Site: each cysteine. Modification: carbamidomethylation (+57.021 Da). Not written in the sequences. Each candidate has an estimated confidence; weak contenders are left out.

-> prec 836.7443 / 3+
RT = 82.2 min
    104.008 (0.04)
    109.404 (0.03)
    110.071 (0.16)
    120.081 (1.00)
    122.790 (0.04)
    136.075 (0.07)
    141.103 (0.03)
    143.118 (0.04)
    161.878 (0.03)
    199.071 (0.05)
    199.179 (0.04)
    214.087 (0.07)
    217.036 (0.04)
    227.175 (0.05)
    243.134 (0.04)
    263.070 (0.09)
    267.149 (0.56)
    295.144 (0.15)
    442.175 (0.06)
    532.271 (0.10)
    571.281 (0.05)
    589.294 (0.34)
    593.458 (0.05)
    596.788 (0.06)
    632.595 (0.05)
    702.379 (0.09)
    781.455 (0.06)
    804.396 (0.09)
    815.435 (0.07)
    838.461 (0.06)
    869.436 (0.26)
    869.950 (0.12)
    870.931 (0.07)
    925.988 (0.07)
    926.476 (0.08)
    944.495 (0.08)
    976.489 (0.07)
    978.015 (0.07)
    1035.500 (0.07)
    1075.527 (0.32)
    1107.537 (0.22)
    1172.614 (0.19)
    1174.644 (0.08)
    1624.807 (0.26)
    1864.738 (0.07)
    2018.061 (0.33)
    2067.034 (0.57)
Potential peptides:
1. FFM(+15.99)DTLIEADHPLM(+15.99)LIGPSGSGK - 90%
Modified residues: oxidation on M3 and oxidation on M14 | Calculated mass: 2507.2076 Da | Mass error: +1.4 ppm | Intensity explained: 68% | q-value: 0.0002
Peak labels: 110.071 -> imm H; 120.081 -> imm F; 199.179 -> LI-CO internal; 227.175 -> LI internal; 243.134 -> IE internal; 263.070 -> M(+15.99)D internal; 267.149 -> a2; 295.144 -> b2; 442.175 -> b3; 532.271 -> y6; 571.281 -> y7-H2O; 589.294 -> y7; 702.379 -> y8; 804.396 -> y16-NH3^2+; 869.436 -> y17^2+; 925.988 -> y18^2+; 944.495 -> y10-H2O; 1107.537 -> y21^2+; 1172.614 -> y12; 1624.807 -> y16; 2067.034 -> y20

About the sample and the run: Sample origin: Drosophila melanogaster. Sample details: strain: w1118; material: sperm from seminal vesicles; time: 7 days old; medium: cornmeal medium. Proteolysis: trypsin. Instrument: Q Exactive.